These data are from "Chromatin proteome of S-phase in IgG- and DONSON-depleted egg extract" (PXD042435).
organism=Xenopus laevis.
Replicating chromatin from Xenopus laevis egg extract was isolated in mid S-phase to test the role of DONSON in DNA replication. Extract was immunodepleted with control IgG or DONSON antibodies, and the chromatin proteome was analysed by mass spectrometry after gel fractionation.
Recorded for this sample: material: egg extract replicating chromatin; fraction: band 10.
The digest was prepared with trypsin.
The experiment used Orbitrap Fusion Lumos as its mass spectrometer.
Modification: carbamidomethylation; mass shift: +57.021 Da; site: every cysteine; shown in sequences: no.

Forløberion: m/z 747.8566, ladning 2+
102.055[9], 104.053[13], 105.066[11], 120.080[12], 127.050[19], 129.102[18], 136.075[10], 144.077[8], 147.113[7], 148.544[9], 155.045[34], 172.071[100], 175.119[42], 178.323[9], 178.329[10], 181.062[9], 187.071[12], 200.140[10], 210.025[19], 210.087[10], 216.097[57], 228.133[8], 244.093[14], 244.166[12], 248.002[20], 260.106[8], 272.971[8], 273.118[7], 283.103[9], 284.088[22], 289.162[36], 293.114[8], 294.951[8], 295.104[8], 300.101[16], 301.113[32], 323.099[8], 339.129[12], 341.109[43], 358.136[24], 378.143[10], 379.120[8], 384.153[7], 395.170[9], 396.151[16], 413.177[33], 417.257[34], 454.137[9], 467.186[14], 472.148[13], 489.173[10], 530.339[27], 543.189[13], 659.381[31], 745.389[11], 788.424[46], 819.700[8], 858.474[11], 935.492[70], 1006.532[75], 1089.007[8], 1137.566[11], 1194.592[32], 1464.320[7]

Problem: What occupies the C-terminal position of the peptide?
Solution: R (arginine).

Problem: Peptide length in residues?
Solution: 13 residues in total.

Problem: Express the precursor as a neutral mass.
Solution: 1493.699 Da, obtained as 2 × (m/z − 1.00728).

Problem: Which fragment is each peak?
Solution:
y1+	175.119
y2+	289.162
y3+	417.257
y4+	530.339
y5+	659.381
y6+	788.424
y7+	935.492
y8+	1006.532
y9+	1137.566
y10+	1194.592
b2+	172.071
b3+	301.113
b4+	358.136
b5+	489.173
b2-NH3+	155.045
b3-H2O+	283.103
b3-NH3+	284.088
b4-NH3+	341.109
b5-NH3+	472.148
b6-NH3+	543.189
a2+	144.077
a3+	273.118
internal EG	187.071
internal NE-CO	216.097
internal NE	244.093
internal GMA	260.106
immonium E	102.055
immonium M	104.053
immonium F	120.080

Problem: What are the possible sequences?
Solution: GNEGMAFEELKNR (99%)

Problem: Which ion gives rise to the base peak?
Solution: m/z 172.071 is labelled b2+, which refers to the first 2 residues (GN), charge 1+.

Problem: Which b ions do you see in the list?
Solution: b2, b3, b4 and b5.